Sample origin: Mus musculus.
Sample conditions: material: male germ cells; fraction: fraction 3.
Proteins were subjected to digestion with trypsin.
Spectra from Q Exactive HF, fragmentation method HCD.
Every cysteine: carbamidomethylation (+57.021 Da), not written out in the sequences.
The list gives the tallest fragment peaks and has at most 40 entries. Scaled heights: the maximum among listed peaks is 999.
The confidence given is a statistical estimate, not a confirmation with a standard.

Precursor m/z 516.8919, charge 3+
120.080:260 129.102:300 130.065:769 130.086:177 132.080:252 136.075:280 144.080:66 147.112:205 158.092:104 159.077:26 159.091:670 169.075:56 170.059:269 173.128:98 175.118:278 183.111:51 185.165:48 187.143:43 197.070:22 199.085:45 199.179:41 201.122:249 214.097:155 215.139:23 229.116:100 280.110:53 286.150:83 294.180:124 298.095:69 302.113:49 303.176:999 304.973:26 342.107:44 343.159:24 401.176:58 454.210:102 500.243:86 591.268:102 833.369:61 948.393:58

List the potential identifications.
WWDLDNQHCFK
How sure: 0.99

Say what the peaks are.
120.080 is Imm-F, 129.102 is y1-H2O, 130.086 is y1-NH3, 147.112 is y1, 159.091 is Imm-W, 294.180 is y2, 343.159 is internal LDN, 454.210 is y3, 591.268 is y4, 833.369 is y6, 948.393 is y7